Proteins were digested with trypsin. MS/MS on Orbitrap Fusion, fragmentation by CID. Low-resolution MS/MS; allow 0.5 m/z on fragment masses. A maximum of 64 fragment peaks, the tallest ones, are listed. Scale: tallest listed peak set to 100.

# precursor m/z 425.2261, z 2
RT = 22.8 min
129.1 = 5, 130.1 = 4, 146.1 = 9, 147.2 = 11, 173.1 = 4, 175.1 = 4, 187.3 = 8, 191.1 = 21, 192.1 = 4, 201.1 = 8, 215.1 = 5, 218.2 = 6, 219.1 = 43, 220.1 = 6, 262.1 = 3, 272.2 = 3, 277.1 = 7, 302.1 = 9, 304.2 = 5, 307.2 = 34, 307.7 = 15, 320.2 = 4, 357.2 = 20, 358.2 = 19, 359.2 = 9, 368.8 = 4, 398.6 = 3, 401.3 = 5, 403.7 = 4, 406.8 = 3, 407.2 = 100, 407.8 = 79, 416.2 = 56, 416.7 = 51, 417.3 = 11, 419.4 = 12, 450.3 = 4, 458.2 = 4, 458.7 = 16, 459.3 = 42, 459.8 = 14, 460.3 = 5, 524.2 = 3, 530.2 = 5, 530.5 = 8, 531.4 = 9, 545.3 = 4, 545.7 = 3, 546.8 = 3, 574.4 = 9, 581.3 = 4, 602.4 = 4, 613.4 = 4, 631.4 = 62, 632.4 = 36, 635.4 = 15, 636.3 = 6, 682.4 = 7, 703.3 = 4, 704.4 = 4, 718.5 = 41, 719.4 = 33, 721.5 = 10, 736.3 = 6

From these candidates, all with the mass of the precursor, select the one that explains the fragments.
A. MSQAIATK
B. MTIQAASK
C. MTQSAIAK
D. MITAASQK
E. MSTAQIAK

Answer: E (MSTAQIAK). Compare the matched b and y ions: 8 for A, 5 for B, 6 for C, 5 for D and 11 for E.

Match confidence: 0.99
Fragment ions:
mz,ion
147.2,y1
218.2,y2
459.3,y4
631.4,y6
718.5,y7
219.1,b2
320.2,b3
703.3,b7
129.1,y1-18
613.4,y6-18
201.1,b2-18
302.1,b3-18
191.1,a2
416.2,precursor-18^2+